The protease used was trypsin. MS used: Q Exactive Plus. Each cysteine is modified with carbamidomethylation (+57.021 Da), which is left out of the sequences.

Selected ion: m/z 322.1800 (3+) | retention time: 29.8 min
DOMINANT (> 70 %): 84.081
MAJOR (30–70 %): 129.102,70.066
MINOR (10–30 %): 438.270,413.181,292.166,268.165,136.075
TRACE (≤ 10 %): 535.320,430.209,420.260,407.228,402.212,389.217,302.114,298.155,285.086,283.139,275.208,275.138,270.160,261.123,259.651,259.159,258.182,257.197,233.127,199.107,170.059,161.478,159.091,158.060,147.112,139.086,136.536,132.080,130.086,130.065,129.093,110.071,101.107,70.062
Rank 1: KWDPYKK (prob. 99%)
Modifications: none | Molecular formula: C47H69N11O11 | Bonds covered: 4 of 6 | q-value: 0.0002 | Observed mass: 963.518 Da
Matched peaks: 84.081 = imm(K-NH3), 70.066 = imm(P), 129.102 = y1-H2O, 268.165 = y4²⁺, 413.181 = b3-NH3, 438.270 = y3, 136.075 = imm(Y), 292.166 = internal-YK, 430.209 = b3, 147.112 = y1, 275.208 = y2, 535.320 = y4, 233.127 = internal-PY-CO, 159.091 = imm(W), 101.107 = a1, 130.086 = y1-NH3, 261.123 = internal-PY, 259.651 = y4-NH3²⁺, 420.260 = y3-H2O, 302.114 = internal-WD, 298.155 = b2-NH3, 257.197 = y2-H2O, 389.217 = internal-PYK, 402.212 = a3, 258.182 = y2-NH3